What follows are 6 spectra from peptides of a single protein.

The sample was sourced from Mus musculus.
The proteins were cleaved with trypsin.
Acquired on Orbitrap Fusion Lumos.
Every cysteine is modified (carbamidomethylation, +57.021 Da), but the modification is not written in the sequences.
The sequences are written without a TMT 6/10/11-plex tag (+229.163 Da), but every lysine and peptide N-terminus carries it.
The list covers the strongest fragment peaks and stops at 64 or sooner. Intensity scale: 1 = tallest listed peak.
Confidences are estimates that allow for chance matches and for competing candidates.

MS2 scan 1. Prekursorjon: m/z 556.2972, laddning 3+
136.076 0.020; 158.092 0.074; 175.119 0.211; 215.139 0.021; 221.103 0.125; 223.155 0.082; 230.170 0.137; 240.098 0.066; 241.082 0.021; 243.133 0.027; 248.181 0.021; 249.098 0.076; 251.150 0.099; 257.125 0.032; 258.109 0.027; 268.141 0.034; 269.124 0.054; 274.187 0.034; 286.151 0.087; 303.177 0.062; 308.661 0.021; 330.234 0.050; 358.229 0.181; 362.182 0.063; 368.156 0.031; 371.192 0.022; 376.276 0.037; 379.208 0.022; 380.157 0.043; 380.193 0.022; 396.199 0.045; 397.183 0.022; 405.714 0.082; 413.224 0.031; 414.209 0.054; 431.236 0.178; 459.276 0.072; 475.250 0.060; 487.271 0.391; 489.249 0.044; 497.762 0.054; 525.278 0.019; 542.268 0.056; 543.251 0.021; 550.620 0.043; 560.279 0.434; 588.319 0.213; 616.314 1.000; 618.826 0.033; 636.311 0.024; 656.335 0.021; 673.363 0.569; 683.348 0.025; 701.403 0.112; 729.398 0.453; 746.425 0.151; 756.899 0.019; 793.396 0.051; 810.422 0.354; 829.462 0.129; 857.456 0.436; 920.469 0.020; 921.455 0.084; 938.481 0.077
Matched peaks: 175.12 is y(1), 303.18 is y(2), 431.24 is y(3), 560.28 is y(4), 673.36 is y(5), 810.42 is y(6), 405.71 is y(6)++, 938.48 is y(7), 358.23 is b(1), 487.27 is b(2), 616.31 is b(3), 729.40 is b(4), 857.46 is b(5), 497.76 is b(6)++, 618.83 is b(8)++, 158.09 is y(1)-NH3, 286.15 is y(2)-NH3, 413.22 is y(3)-H2O, 414.21 is y(3)-NH3, 542.27 is y(4)-H2O, 543.25 is y(4)-NH3, 656.34 is y(5)-NH3, 793.40 is y(6)-NH3, 920.47 is y(7)-H2O, 921.46 is y(7)-NH3, 489.25 is b(6)-NH3++, 330.23 is a(1), 459.28 is a(2), 588.32 is a(3), 701.40 is a(4), 829.46 is a(5), 550.62 is precursor-NH3+++, 215.14 is int EL-CO, 223.16 is int HL-CO, 240.10 is int EQ-H2O, 243.13 is int EL, 251.15 is int HL, 257.13 is int QQ, 258.11 is int EQ, 362.18 is int HLE-H2O, 371.19 is int ELQ, 379.21 is int LQH, 380.19 is int HLE, 230.17 is cleaved tag
Assignment: QEELQHLEQQR
Estimated probability: 99%
Lower-ranked matches: none in contention

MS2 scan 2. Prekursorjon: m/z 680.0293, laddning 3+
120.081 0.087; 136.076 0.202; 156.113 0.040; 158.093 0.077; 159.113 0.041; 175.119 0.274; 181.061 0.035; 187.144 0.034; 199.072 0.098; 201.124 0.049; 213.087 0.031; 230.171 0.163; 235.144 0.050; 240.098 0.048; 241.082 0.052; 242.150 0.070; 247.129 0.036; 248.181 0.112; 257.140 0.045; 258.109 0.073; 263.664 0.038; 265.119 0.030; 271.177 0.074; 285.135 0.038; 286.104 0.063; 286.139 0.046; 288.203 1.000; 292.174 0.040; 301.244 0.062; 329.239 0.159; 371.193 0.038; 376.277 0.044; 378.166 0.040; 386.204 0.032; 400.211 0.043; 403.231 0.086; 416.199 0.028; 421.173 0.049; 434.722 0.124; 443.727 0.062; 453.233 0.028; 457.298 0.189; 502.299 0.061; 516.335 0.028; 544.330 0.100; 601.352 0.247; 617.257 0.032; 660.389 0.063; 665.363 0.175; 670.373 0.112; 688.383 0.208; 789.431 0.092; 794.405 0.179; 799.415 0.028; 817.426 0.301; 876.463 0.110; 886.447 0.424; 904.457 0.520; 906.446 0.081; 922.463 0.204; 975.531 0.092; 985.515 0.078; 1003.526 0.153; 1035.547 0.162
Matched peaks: 175.12 is y(1), 288.20 is y(2), 403.23 is y(3), 502.30 is y(4), 665.36 is y(5), 794.41 is y(6), 922.46 is y(7), 1035.55 is y(8), 329.24 is b(1), 457.30 is b(2), 544.33 is b(3), 601.35 is b(4), 688.38 is b(5), 817.43 is b(6), 904.46 is b(7), 1003.53 is b(8), 158.09 is y(1)-NH3, 271.18 is y(2)-NH3, 386.20 is y(3)-NH3, 670.37 is b(5)-H2O, 799.42 is b(6)-H2O, 886.45 is b(7)-H2O, 985.52 is b(8)-H2O, 301.24 is a(1), 516.34 is a(3), 660.39 is a(5), 789.43 is a(6), 876.46 is a(7), 975.53 is a(8), 240.10 is int QE-H2O, 242.15 is int IQ, 258.11 is int QE, 371.19 is int IQE, 378.17 is int YVD, 421.17 is int QEY, 136.08 is imm Y, 230.17 is cleaved tag
Assignment: VQSGSESVIQEYVDLR
Estimated probability: 99%
Lower-ranked matches: none in contention

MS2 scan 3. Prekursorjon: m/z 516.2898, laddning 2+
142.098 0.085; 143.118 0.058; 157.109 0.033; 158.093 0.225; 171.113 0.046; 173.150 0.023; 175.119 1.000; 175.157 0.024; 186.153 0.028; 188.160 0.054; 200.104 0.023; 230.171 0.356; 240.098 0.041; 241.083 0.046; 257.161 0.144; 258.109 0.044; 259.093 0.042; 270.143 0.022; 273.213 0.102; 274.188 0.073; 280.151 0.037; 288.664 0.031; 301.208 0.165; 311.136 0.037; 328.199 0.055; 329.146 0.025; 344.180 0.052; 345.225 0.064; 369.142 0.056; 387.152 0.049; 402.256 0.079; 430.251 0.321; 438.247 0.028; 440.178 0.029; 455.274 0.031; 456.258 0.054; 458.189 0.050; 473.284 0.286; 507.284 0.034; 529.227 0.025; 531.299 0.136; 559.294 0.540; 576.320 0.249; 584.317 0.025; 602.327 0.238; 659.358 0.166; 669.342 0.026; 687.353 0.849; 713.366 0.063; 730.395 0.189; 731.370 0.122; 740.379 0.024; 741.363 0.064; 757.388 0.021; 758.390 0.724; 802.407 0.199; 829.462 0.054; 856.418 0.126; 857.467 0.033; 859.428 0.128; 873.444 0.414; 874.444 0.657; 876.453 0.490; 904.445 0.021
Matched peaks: 175.12 is y(1), 274.19 is y(2), 345.23 is y(3), 473.28 is y(4), 602.33 is y(5), 731.37 is y(6), 301.21 is b(1), 430.25 is b(2), 559.29 is b(3), 687.35 is b(4), 758.39 is b(5), 857.47 is b(6), 157.11 is y(1)-H2O, 158.09 is y(1)-NH3, 257.16 is y(2)-NH3, 328.20 is y(3)-NH3, 455.27 is y(4)-H2O, 456.26 is y(4)-NH3, 584.32 is y(5)-H2O, 713.37 is y(6)-H2O, 669.34 is b(4)-H2O, 740.38 is b(5)-H2O, 741.36 is b(5)-NH3, 273.21 is a(1), 402.26 is a(2), 531.30 is a(3), 659.36 is a(4), 730.40 is a(5), 829.46 is a(6), 507.28 is precursor-H2O++, 143.12 is int AV-CO, 171.11 is int AV, 200.10 is int QA, 240.10 is int EQ-H2O, 241.08 is int EE-H2O, 258.11 is int EQ, 259.09 is int EE, 311.14 is int EQA-H2O, 329.15 is int EQA, 369.14 is int EEQ-H2O, 387.15 is int EEQ, 458.19 is int EEQA, 230.17 is cleaved tag
Assignment: AEEQAVR
Estimated probability: 99%
Lower-ranked matches: none in contention

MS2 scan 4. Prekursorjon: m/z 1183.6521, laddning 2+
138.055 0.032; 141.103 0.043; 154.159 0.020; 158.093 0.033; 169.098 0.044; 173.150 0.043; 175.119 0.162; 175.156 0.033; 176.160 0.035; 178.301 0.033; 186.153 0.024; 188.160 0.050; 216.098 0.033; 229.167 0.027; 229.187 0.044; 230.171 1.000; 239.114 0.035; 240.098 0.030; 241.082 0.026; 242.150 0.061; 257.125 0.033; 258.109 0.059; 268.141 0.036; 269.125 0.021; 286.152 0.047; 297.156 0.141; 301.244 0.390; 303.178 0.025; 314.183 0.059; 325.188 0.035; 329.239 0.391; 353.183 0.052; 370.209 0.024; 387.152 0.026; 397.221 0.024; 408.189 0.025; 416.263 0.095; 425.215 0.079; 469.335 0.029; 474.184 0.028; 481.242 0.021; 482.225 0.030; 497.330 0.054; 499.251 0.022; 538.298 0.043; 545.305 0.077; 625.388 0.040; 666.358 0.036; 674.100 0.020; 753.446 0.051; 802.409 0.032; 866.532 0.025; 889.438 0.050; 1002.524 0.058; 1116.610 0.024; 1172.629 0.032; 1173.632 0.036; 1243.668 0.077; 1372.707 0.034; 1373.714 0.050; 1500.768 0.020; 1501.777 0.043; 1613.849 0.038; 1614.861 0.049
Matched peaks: 175.12 is y(1), 303.18 is y(2), 416.26 is y(3), 545.31 is y(4), 802.41 is y(6), 889.44 is y(7), 1002.52 is y(8), 1172.63 is y(10), 1243.67 is y(11), 1372.71 is y(12), 1500.77 is y(13), 1613.85 is y(14), 329.24 is b(1), 497.33 is b(3), 625.39 is b(4), 753.45 is b(5), 866.53 is b(6), 158.09 is y(1)-NH3, 286.15 is y(2)-NH3, 301.24 is a(1), 469.34 is a(3), 141.10 is int PA-CO, 169.10 is int PA, 216.10 is int SQ, 240.10 is int QE-H2O, 242.15 is int QL, 257.13 is int QQ, 258.11 is int QE, 297.16 is int PAQ, 370.21 is int QQL, 387.15 is int QEE, 425.22 is int PAQQ, 474.18 is int SQEE, 499.25 is int QLQE, 538.30 is int PAQQL, 666.36 is int PAQQLQ, 230.17 is cleaved tag, 1173.63 is y(10) M+1, 1373.71 is y(12) M+1, 1614.86 is y(14) M+1
Assignment: VPAQQLQEAGILSQEELQR
Estimated probability: 99%
Lower-ranked matches: none in contention

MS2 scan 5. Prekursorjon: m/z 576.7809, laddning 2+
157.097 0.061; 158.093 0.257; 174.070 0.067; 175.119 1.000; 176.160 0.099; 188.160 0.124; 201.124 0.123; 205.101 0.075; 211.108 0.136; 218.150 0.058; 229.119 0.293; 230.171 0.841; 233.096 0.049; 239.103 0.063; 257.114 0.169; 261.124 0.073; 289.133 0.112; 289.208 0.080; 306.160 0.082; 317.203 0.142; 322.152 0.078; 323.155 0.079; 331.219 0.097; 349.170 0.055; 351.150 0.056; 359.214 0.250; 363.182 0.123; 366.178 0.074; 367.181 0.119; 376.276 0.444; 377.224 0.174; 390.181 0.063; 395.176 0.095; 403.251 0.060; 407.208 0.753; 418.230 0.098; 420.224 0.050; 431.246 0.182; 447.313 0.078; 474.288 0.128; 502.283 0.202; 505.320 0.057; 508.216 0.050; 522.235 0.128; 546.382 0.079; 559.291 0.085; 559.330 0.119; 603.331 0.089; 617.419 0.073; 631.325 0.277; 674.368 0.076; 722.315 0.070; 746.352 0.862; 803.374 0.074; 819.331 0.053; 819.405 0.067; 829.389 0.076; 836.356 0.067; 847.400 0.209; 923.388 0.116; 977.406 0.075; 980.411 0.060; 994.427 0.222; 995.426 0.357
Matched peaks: 175.12 is y(1), 306.16 is y(2), 407.21 is y(3), 522.24 is y(4), 722.32 is y(6), 836.36 is y(7), 317.20 is b(1), 431.25 is b(2), 502.28 is b(3), 631.33 is b(4), 746.35 is b(5), 847.40 is b(6), 158.09 is y(1)-NH3, 289.13 is y(2)-NH3, 390.18 is y(3)-NH3, 819.33 is y(7)-NH3, 829.39 is b(6)-H2O, 289.21 is a(1), 403.25 is a(2), 474.29 is a(3), 603.33 is a(4), 819.41 is a(6), 205.10 is int TM-CO, 233.10 is int TM, 230.17 is cleaved tag
Assignment: SNAEDTMR
Estimated probability: 99%
Lower-ranked matches: none in contention

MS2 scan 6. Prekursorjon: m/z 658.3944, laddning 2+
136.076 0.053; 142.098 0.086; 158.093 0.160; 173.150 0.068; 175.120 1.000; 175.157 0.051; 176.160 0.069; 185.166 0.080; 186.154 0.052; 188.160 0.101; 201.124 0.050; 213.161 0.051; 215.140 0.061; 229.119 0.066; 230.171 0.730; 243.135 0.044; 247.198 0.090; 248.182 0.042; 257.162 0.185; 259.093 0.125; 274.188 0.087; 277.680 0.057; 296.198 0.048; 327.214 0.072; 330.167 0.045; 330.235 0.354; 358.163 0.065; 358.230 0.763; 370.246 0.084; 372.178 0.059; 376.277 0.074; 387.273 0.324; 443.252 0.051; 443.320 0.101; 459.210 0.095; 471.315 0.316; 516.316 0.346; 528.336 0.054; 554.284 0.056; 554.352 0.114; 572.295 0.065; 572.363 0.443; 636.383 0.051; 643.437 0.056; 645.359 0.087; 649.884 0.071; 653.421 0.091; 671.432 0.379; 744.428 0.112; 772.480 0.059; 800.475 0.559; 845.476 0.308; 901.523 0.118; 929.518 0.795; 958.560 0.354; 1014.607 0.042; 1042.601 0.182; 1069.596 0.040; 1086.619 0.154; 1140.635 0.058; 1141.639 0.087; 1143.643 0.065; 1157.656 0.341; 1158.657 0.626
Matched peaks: 175.12 is y(1), 274.19 is y(2), 387.27 is y(3), 516.32 is y(4), 645.36 is y(5), 744.43 is y(6), 845.48 is y(7), 958.56 is y(8), 358.23 is b(1), 471.32 is b(2), 572.36 is b(3), 671.43 is b(4), 800.48 is b(5), 929.52 is b(6), 1042.60 is b(7), 158.09 is y(1)-NH3, 257.16 is y(2)-NH3, 370.25 is y(3)-NH3, 554.35 is b(3)-H2O, 653.42 is b(4)-H2O, 330.24 is a(1), 443.32 is a(2), 643.44 is a(4), 772.48 is a(5), 901.52 is a(6), 1014.61 is a(7), 649.88 is precursor-NH3++, 185.17 is int LV-CO, 201.12 is int TV, 213.16 is int LV, 215.14 is int IT, 229.12 is int VE, 243.14 is int EL, 259.09 is int EE, 330.17 is int TVE, 358.16 is int VEE, 372.18 is int EEL, 443.25 is int ITVE, 459.21 is int TVEE, 230.17 is cleaved tag
Assignment: QITVEELVR
Estimated probability: 99%
Lower-ranked matches: none in contention

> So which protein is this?
Plectin (Plec, Q9QXS1).